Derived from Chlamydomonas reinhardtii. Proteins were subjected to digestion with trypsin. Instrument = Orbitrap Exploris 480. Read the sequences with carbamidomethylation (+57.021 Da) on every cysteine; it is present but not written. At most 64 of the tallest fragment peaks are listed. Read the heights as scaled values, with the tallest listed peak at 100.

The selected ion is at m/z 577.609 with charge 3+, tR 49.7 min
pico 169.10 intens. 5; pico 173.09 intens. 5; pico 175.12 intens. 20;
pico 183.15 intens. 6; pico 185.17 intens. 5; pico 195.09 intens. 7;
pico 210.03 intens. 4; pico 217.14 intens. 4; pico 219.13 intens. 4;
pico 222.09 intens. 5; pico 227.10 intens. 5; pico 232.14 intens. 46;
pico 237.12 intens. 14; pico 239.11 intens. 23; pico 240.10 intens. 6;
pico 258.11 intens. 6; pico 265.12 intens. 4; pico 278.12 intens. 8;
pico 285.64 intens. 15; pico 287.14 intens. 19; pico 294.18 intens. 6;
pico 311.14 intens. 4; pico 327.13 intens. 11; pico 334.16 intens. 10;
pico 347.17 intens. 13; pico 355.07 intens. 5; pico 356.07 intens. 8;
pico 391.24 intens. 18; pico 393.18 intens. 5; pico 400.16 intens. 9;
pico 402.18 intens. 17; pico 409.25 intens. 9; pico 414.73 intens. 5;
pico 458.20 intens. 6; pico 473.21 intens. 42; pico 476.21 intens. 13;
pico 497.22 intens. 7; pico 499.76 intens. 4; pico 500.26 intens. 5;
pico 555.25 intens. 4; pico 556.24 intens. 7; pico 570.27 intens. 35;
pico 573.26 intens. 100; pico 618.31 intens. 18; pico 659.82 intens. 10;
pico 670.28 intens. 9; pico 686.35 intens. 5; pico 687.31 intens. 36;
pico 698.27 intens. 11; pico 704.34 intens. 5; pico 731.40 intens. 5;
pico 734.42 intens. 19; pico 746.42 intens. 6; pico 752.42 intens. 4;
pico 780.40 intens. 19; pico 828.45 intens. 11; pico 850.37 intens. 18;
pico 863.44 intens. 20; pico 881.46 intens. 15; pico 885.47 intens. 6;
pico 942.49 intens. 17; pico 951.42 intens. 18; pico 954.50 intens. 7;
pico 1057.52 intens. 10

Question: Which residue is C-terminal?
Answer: Arginine [R].

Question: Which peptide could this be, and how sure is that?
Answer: THYAPPLTYNPEDGR [very high]

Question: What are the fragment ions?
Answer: y1 (175.12), y2 (232.14), y3 (347.17), y4 (476.21), y5 (573.26), y5 2+ (287.14), y6 (687.31), y7 (850.37), y8 (951.42), b2 (239.11), b3 (402.18), b4 (473.21), b5 (570.27), b5 2+ (285.64), b6 2+ (334.16), b7 (780.40), b8 (881.46), y4-H2O (458.20), y5-H2O (555.25), y5-NH3 (556.24), y6-NH3 (670.28), b8-H2O (863.44), a7 (752.42), AP internal (169.10), PE internal (227.10), TY-CO internal (237.12), TY internal (265.12), YN internal (278.12), PPLT internal (409.25), PPLTYN internal (686.35)